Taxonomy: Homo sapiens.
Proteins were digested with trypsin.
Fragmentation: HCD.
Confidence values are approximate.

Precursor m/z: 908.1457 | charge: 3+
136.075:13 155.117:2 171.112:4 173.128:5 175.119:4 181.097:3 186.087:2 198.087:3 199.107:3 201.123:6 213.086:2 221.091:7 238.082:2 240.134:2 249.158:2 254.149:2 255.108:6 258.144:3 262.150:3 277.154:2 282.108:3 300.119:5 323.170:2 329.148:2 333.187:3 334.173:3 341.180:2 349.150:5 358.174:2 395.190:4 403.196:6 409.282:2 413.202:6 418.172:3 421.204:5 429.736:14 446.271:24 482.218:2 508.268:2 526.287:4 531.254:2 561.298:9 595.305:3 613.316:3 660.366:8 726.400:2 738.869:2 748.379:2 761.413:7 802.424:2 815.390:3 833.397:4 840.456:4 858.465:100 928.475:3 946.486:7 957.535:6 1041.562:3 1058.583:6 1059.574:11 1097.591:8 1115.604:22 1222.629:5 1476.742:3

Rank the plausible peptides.
#1 YGISPDSIILYGQSIGTVPTVDLASR (almost certain)

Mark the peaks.
136.075 (immonium Y) | 171.112 (internal-GI) | 173.128 (internal-IS-CO) | 175.119 (y1) | 181.097 (internal-PT-H2O) | 186.087 (internal-GQ) | 199.107 (internal-PT) | 201.123 (internal-IS) | 213.086 (internal-PD) | 221.091 (b2) | 240.134 (internal-GIS-H2O) | 249.158 (internal-LY-CO) | 258.144 (internal-GIS) | 262.150 (y2) | 277.154 (internal-LY) | 282.108 (internal-SPD-H2O) | 300.119 (internal-SPD) | 333.187 (y3) | 334.173 (b3) | 349.150 (internal-YGQ) | 403.196 (b4-H2O) | 413.202 (internal-ISPD) | 421.204 (b4) | 429.736 (y8(2+)) | 446.271 (y4) | 526.287 (internal-PDSII) | 561.298 (y5) | 660.366 (y6) | 761.413 (y7) | 815.390 (b8-H2O) | 833.397 (b8) | 840.456 (y8-H2O) | 858.465 (y8) | 928.475 (b9-H2O) | 946.486 (b9) | 957.535 (y9) | 1041.562 (b10-H2O) | 1058.583 (y10) | 1059.574 (b10) | 1097.591 (y11-H2O) | 1115.604 (y11) | 1222.629 (b11) | 1476.742 (b14-H2O)

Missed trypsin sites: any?
Missed sites: 0.

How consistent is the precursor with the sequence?
theoretical_mz=908.1481; error=-2.7 ppm.

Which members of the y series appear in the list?
y1, y2, y3, y4, y5, y6, y7, y8, y9, y10 and y11.

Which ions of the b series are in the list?
b2, b3, b4, b8, b9, b10 and b11.